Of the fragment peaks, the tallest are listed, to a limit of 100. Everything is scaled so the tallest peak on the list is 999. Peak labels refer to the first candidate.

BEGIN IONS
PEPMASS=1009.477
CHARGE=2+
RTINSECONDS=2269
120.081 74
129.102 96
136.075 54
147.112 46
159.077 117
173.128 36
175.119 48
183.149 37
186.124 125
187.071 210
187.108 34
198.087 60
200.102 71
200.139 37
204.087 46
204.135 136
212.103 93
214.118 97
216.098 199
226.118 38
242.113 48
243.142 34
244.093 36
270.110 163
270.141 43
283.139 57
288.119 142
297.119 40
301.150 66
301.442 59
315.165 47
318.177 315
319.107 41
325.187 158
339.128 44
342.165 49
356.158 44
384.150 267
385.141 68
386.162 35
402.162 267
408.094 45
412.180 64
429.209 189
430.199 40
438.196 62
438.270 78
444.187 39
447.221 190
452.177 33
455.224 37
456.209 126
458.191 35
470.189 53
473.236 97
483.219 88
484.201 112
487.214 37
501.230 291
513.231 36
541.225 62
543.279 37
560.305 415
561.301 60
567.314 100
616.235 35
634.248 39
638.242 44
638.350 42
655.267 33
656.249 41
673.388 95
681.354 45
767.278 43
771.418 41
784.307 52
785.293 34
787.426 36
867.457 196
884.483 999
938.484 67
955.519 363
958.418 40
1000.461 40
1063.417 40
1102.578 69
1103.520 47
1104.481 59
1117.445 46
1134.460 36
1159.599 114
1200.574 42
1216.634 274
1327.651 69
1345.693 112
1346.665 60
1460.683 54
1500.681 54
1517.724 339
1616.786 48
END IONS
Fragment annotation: 204.135: y_1+, 318.177: y_2+, 447.221: y_3+, 560.305: y_4+, 673.388: y_5+, 787.426: y_6+, 884.483: y_7+, 955.519: y_8+, 1102.578: y_9+, 1159.599: y_10+, 1216.634: y_11+, 1345.693: y_12+, 1460.683: y_13+, 1517.724: y_14+, 1616.786: y_15+, 187.071: b_2+, 288.119: b_3+, 402.162: b_4+, 501.230: b_5+, 1063.417: b_11+, 1134.460: b_12+, 186.124: y_1-H2O+, 187.108: y_1-NH3+, 301.150: y_2-NH3+, 429.209: y_3-H2O+, 430.199: y_3-NH3+, 543.279: y_4-NH3+, 867.457: y_7-NH3+, 938.484: y_8-NH3+, 1327.651: y_12-H2O+, 1500.681: y_14-NH3+, 270.110: b_3-H2O+, 384.150: b_4-H2O+, 385.141: b_4-NH3+, 483.219: b_5-H2O+, 484.201: b_5-NH3+, 541.225: b_6-NH3+, 655.267: b_7-H2O+, 656.249: b_7-NH3+, 784.307: b_8-H2O+, 785.293: b_8-NH3+, 1117.445: b_12-NH3+, 159.077: a_2+, 473.236: a_5+, 1000.461: prec-H2O++, 198.087: TN-H2O internal, 212.103: PN internal, 214.118: NV internal, 216.098: TN internal, 244.093: EN internal, 283.139: APN internal, 315.165: TNV internal, 325.187: PNI internal, 438.270: PNIL internal, 567.314: PNILE internal, 681.354: PNILEN internal, 120.081: immonium F
Possible sequences:
1. DATNVGDEGGFAPNILENK(+57.02) (favoured, 70%)
Precursor neutral mass: 2016.939 Da

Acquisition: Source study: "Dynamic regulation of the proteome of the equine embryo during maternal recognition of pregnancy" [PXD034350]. The sample comes from Equus caballus. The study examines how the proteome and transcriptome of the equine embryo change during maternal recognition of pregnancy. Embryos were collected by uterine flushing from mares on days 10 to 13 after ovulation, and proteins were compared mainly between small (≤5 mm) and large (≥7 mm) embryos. Sample conditions: material: embryo (conceptus). Protein cleavage by trypsin. Acquired on Q Exactive HF with HCD.